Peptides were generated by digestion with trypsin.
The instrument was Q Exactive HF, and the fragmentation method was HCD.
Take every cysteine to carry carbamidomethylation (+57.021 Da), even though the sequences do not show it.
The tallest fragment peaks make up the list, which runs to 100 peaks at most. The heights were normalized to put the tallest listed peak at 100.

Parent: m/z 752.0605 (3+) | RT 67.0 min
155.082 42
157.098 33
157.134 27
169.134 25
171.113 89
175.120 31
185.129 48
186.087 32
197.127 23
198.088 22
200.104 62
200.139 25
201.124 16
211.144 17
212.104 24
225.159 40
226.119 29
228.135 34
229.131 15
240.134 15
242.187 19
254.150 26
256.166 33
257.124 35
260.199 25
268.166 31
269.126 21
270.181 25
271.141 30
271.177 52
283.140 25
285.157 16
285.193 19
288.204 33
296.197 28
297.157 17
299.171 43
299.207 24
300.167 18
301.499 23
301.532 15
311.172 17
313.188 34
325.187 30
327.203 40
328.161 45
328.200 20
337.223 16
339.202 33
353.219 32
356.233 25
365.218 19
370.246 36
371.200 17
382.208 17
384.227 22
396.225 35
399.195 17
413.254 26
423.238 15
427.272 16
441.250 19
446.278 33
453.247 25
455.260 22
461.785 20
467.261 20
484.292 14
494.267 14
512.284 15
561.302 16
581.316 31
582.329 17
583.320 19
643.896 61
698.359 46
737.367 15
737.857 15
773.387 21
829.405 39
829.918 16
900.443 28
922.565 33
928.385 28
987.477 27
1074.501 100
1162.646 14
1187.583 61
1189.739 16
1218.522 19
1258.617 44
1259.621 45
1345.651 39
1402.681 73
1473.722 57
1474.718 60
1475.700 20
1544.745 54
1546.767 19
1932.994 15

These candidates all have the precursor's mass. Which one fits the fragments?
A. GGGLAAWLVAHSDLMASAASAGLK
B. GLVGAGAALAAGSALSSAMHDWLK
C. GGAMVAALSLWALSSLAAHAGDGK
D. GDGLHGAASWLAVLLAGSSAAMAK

B, that is, GLVGAGAALAAGSALSSAMHDWLK. Per candidate, the matched b and y ions number 2 for A, 19 for B, 2 for C and 1 for D.

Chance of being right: 0.99
Assigned peaks:
ion	m/z
b2	171.113
internal-GAG	186.087
internal-AGA	200.104
internal-VGA	228.135
a3	242.187
internal-AAL	256.166
internal-GAGA	257.124
y2	260.199
b3	270.181
internal-AGAA	271.141
internal-VGAG	285.157
a4	299.207
internal-GAAL	313.188
b4	327.203
y3	446.278
b6	455.260
y4	561.302
y5	698.359
y14^2+	737.367
y6	829.405
y7	900.443
y8	987.477
y9	1074.501
b15-18	1162.646
y10	1187.583
y11	1258.617
y11 isotope	1259.621
y12	1345.651
y13	1402.681
y14	1473.722
y14 isotope	1474.718
y15	1544.745